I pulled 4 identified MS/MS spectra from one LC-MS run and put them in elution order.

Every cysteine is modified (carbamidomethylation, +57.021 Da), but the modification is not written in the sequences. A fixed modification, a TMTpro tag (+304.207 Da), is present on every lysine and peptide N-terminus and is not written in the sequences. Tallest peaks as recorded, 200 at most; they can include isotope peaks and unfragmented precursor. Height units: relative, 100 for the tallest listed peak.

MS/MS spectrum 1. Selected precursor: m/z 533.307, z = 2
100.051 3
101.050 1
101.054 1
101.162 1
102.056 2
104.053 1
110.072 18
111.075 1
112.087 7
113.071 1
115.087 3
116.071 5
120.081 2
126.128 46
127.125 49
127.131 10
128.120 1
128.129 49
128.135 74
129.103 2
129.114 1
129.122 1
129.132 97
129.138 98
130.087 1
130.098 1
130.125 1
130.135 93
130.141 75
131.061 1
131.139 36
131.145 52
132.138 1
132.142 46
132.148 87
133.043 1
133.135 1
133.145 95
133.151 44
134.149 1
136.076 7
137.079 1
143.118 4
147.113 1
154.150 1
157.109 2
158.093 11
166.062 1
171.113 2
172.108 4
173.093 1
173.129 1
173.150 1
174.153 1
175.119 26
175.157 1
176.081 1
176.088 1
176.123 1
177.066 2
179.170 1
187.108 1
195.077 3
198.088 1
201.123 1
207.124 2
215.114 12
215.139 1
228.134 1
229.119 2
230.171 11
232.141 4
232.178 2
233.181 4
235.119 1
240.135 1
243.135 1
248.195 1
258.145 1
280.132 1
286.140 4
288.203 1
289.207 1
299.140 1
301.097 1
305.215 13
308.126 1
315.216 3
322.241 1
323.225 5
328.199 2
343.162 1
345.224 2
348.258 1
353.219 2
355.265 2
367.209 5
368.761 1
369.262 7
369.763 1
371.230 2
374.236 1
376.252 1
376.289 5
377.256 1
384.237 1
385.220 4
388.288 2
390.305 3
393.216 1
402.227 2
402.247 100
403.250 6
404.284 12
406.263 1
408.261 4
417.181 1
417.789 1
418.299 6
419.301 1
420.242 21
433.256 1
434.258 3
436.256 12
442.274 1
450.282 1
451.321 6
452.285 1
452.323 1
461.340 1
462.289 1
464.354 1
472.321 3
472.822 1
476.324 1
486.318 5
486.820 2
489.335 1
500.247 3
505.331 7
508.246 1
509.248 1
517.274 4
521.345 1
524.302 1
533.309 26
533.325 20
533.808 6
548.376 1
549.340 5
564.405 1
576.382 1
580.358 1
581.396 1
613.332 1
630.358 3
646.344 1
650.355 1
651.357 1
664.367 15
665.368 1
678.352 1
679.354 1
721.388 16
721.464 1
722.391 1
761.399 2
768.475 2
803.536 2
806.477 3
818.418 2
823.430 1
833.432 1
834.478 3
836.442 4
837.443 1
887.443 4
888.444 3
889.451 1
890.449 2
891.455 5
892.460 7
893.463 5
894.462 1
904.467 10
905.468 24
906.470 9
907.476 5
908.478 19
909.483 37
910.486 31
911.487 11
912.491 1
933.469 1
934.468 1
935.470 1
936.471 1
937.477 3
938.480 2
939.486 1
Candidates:
- MIDGIGR [90%]
- MLDGLGR [10%]
The I/L forms fit the peaks equally well.
Mods: only the fixed ones; Chemical formula: C39[13C]7H81N11[15N]2O13S; Neutral mass: 1064.599 Da
Interpreted peaks, assuming the first:
402.247	y4
129.138	tag reporter
129.132	tag reporter
133.145	tag reporter
130.135	tag reporter
132.148	tag reporter
130.141	tag reporter
128.135	tag reporter
131.145	tag reporter
128.129	tag reporter
127.125	tag reporter
126.128	tag reporter
132.142	tag reporter
133.151	tag reporter
131.139	tag reporter
175.119	y1
533.309	prec++
721.388	b4
664.367	b3
305.215	cleaved tag
215.114	y2-NH3
436.256	b1
158.093	y1-NH3
127.131	tag reporter
112.087	immonium R-NH3
403.250	y4 iso1
533.808	prec++ iso1
549.340	b2
232.141	y2
286.140	internal IDG
517.274	y5
385.220	y4-NH3
408.261	a1
630.358	y6
806.477	a5
500.247	y5-NH3
834.478	b5
345.224	y3
157.109	y1-H2O
328.199	y3-NH3
722.391	b4 iso1
104.053	immonium M
132.138	tag reporter
665.368	b3 iso1
134.149	tag reporter
343.162	internal DGIG
613.332	y6-NH3
129.114	immonium R
521.345	a2
384.237	y4-H2O
228.134	internal GIG
524.302	prec-H2O++

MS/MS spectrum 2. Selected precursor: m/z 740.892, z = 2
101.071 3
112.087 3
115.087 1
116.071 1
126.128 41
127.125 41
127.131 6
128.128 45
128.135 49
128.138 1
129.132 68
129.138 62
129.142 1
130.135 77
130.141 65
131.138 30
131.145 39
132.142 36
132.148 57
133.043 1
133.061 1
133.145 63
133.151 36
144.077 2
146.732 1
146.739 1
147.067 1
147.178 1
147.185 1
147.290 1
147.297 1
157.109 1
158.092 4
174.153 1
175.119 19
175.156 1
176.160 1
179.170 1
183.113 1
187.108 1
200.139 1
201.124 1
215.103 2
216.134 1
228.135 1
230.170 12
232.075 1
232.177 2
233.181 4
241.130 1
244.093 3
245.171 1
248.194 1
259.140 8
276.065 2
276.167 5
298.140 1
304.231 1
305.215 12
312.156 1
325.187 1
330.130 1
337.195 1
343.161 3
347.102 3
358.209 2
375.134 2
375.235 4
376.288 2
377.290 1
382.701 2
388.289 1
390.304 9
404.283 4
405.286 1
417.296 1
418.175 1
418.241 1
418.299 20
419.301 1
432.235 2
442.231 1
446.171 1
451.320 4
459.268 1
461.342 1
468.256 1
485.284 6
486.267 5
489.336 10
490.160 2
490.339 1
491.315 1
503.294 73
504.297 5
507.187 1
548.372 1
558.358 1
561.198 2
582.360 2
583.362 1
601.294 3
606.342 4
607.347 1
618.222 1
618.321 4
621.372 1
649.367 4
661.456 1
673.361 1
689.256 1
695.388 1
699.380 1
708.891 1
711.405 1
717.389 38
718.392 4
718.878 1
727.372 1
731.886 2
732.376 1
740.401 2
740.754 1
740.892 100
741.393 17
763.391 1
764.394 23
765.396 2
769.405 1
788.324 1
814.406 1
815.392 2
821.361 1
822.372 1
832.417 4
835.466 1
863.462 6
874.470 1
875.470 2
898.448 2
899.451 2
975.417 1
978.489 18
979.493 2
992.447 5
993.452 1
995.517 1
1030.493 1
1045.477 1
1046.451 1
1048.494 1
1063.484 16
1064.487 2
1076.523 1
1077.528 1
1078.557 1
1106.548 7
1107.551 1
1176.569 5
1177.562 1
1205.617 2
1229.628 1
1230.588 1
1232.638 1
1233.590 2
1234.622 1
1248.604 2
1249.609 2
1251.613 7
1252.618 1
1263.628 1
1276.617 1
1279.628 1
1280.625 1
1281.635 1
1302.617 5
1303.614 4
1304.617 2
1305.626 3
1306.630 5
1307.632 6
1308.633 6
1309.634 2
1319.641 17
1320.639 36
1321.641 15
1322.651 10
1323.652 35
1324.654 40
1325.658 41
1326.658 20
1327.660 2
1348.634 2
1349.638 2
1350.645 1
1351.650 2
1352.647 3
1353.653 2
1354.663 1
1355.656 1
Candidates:
- LACDVDQVTR [99%]
Mods: only the fixed ones; Chemical formula: C55[13C]7H106N16[15N]2O21S; Source protein: DNA-dependent protein kinase catalytic subunit (PRKDC, P78527); Neutral mass: 1479.769 Da
Interpreted peaks:
740.892	prec++
130.135	tag reporter
503.294	y4
129.132	tag reporter
130.141	tag reporter
133.145	tag reporter
129.138	tag reporter
132.148	tag reporter
128.135	tag reporter
128.128	tag reporter
127.125	tag reporter
126.128	tag reporter
131.145	tag reporter
717.389	y6
133.151	tag reporter
132.142	tag reporter
131.138	tag reporter
764.394	b4
418.299	b1
175.119	y1
978.489	b6
741.393	prec++ iso1
1063.484	y9
305.215	cleaved tag
489.336	b2
390.304	a1
259.140	y2-NH3
1106.548	b7
127.131	tag reporter
485.284	y4-H2O
863.462	b5
992.447	y8
504.297	y4 iso1
276.167	y2
486.267	y4-NH3
618.321	y5
718.392	y6 iso1
832.417	y7
375.235	y3
649.367	b3
158.092	y1-NH3
347.102	internal ACD
244.093	internal DQ
343.161	internal VDQ
601.294	y5-NH3
112.087	immonium R-NH3
101.071	immonium Q
1064.487	y9 iso1
979.493	b6 iso1
1205.617	b8
490.160	internal CDVD
358.209	y3-NH3
276.065	internal CD
765.396	b4 iso1
731.886	prec-H2O++
215.103	internal DV
375.134	internal CDV
815.392	y7-NH3
446.171	internal ACDV
129.142	tag reporter
200.139	internal QV-CO
732.376	prec-NH3++
201.124	internal VT
187.108	internal DV-CO
228.135	internal QV
621.372	a3
330.130	internal DVD
1107.551	b7 iso1
1078.557	a7
835.466	a5
975.417	y8-NH3
232.075	internal AC
128.138	tag reporter
814.406	y7-H2O
1045.477	y9-H2O
133.043	immonium C(cam)
993.452	y8 iso1
157.109	y1-H2O
461.342	a2
183.113	internal VT-H2O
419.301	b1 iso1
1046.451	y9-NH3
490.339	b2 iso1
442.231	internal VDQV
699.380	y6-H2O

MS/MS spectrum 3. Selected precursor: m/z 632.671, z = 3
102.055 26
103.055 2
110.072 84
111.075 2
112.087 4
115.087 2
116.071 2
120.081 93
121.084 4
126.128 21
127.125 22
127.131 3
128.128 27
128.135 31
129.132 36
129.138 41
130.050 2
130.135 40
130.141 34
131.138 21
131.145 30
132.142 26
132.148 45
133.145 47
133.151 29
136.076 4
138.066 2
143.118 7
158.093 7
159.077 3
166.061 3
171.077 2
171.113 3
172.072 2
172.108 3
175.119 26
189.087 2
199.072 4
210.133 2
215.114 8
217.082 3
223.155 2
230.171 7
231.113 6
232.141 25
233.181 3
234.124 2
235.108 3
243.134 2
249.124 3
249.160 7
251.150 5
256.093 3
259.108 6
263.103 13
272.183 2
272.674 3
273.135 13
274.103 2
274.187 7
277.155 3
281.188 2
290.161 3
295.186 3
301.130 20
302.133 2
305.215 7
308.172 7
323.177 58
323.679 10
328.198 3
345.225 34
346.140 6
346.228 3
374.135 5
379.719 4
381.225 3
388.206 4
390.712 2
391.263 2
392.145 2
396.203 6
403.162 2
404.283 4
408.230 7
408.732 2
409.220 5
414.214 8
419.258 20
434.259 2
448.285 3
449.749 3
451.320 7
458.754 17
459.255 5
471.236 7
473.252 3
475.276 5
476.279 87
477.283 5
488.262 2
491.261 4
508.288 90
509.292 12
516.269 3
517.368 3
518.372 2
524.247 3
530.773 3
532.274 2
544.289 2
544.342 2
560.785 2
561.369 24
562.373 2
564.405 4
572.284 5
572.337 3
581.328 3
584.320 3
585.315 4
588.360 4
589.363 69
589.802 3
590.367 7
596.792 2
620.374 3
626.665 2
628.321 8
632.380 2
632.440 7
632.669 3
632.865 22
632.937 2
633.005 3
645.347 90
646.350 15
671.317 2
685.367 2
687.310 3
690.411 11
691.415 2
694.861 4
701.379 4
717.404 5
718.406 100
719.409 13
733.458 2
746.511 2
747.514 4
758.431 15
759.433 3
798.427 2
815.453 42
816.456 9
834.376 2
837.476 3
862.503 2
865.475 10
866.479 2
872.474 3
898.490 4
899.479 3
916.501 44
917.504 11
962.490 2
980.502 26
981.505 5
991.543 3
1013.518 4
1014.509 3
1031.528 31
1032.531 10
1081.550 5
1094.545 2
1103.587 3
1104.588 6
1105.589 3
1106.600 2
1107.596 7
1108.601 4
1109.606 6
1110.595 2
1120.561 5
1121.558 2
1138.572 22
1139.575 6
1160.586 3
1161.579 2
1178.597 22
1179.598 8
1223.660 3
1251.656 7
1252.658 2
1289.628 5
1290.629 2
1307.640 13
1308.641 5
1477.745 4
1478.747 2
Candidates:
- NGLEFDTGIHYIGR [99%]
Mods: only the fixed ones; Chemical formula: C79[13C]7H131N21[15N]2O25; Source protein: All-trans-retinol 13,14-reductase (RETSAT, Q6NUM9); Neutral mass: 1894.991 Da
Interpreted peaks:
718.406	b4
120.081	immonium F
508.288	y4
645.347	y5
476.279	b2
110.072	immonium H
589.363	b3
323.177	y5++
133.145	tag reporter
132.148	tag reporter
916.501	y8
815.453	y7
129.138	tag reporter
130.135	tag reporter
129.132	tag reporter
130.141	tag reporter
345.225	y3
1031.528	y9
128.135	tag reporter
131.145	tag reporter
133.151	tag reporter
128.128	tag reporter
175.119	y1
980.502	b6
102.055	immonium E
132.142	tag reporter
232.141	y2
561.369	a3
1138.572	b8
127.125	tag reporter
1178.597	y10
126.128	tag reporter
131.138	tag reporter
301.130	internal HY
419.258	b1
458.754	y8++
758.431	y6
646.350	y5 iso1
719.409	b4 iso1
273.135	internal HY-CO
1307.640	y11
263.103	internal FD
509.292	y4 iso1
690.411	a4
917.504	y8 iso1
865.475	b5
323.679	y5++ iso1
1032.531	y9 iso1
816.456	y7 iso1
628.321	y5-NH3
215.114	y2-NH3
414.214	internal IHY
1179.598	y10 iso1
308.172	internal GIH
143.118	internal GL-CO
1251.656	b9
408.230	y7++
158.093	y1-NH3
471.236	internal GIHY
590.367	b3 iso1
249.160	internal YI-CO
305.215	cleaved tag
1139.575	b8 iso1
477.283	b2 iso1
981.505	b6 iso1
1081.550	b7
409.220	internal TGIH
459.255	y8++ iso1
1120.561	b8-H2O
1308.641	y11 iso1
251.150	internal IH
1289.628	y11-H2O
374.135	internal EFD-H2O
701.379	b4-NH3
379.719	y6++
1477.745	y13
491.261	y4-NH3
121.084	immonium F iso1
694.861	b10++
112.087	immonium R-NH3
1013.518	y9-H2O
199.072	internal DT-H2O
898.490	y8-H2O
136.076	immonium Y
256.093	internal DTG-H2O
127.131	tag reporter
1223.660	a9
837.476	a5
759.433	y6 iso1
572.337	b3-NH3
589.802	y10++
449.749	y8-H2O++
328.198	y3-NH3
1160.586	y10-H2O
632.669	prec+++
235.108	internal FD-CO
277.155	internal YI
448.285	a2
899.479	y8-NH3
633.005	prec+++ iso1
516.269	y9++
159.077	internal TG
346.228	y3 iso1
171.113	internal GL
217.082	internal DT
1290.629	y11-H2O iso1
798.427	y7-NH3
274.103	internal DTG
1252.658	b9 iso1
626.665	prec-H2O+++
392.145	internal EFD
111.075	immonium H iso1
1121.558	b8-H2O iso1
562.373	a3 iso1
408.732	y7++ iso1
1478.747	y13 iso1
223.155	internal IH-CO
962.490	b6-H2O
243.134	internal LE
1161.579	y10-H2O iso1
189.087	internal DT-CO
302.133	internal HY iso1
391.263	a1
691.415	a4 iso1
866.479	b5 iso1

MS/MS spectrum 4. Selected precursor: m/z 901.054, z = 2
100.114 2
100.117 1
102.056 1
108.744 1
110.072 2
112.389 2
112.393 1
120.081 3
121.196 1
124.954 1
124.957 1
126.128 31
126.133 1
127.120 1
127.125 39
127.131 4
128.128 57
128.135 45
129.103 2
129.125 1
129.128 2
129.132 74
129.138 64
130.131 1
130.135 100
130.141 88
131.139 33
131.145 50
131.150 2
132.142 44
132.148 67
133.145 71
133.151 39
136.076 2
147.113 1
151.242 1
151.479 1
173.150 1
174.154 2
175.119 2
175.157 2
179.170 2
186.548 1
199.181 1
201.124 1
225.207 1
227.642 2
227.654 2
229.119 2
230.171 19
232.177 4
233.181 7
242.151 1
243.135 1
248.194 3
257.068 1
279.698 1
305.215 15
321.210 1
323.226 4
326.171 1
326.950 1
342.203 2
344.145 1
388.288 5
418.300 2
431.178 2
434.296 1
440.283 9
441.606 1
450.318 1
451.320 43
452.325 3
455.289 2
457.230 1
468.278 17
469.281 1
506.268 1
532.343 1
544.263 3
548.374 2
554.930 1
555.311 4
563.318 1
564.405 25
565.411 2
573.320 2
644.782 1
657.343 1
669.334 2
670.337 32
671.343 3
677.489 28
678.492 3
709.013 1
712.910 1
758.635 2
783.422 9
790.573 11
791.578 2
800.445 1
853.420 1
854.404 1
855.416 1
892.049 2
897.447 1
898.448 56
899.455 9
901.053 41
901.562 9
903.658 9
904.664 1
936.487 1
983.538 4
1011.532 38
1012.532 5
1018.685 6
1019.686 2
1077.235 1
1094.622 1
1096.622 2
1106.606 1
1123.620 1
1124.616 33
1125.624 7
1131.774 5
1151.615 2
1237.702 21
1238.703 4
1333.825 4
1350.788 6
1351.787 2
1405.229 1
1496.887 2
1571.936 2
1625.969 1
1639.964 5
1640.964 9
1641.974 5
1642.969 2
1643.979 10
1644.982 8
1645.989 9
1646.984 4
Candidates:
- YSDIDIILLK [99%]
Mods: only the fixed ones; Chemical formula: C72[13C]14H143N13[15N]4O23; Source protein: Transportin-1 (TNPO1, Q92973); Neutral mass: 1800.093 Da
Interpreted peaks:
130.135	tag reporter
130.141	tag reporter
129.132	tag reporter
133.145	tag reporter
132.148	tag reporter
129.138	tag reporter
128.128	tag reporter
898.448	b5
131.145	tag reporter
128.135	tag reporter
132.142	tag reporter
451.320	y1
901.053	prec++
133.151	tag reporter
127.125	tag reporter
1011.532	b6
1124.616	b7
131.139	tag reporter
670.337	b3
126.128	tag reporter
677.489	y3
564.405	y2
1237.702	b8
468.278	b1
305.215	cleaved tag
790.573	y4
901.562	prec++ iso1
903.658	y5
440.283	a1
783.422	b4
899.455	b5 iso1
1125.624	b7 iso1
1350.788	b9
1018.685	y6
1131.774	y7
1012.532	b6 iso1
127.131	tag reporter
1238.703	b8 iso1
1333.825	y9
555.311	b2
983.538	a6
678.492	y3 iso1
671.343	b3 iso1
452.325	y1 iso1
1351.787	b9 iso1
431.178	internal SDID
892.049	prec-H2O++
791.578	y4 iso1
1019.686	y6 iso1
342.203	internal IDI
455.289	internal IDII
1096.622	a7
565.411	y2 iso1
229.119	internal DI
131.150	tag reporter
136.076	immonium Y
129.128	tag reporter
127.120	tag reporter
130.131	tag reporter
904.664	y5 iso1
1106.606	b7-H2O
129.125	tag reporter
201.124	internal DI-CO
457.230	internal DIDI
434.296	y1-NH3
469.281	b1 iso1
344.145	internal DID
126.133	tag reporter

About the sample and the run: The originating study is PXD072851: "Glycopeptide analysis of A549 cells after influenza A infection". Cells lysed in strong lysis buffer, trypsin digestion, TMT labelling, glycopeptide enrichment with phenylboronic acid beads (glyco proteome), off-line pre-fractionation, nano-LC-MS/MS on Orbitrap (Q Exactive Plus / Exploris 480). The sample: organism: Homo sapiens; influenza A virus; strain: A549; material: cells; fraction: F14. Digestion enzyme: trypsin. Dissociation method: HCD.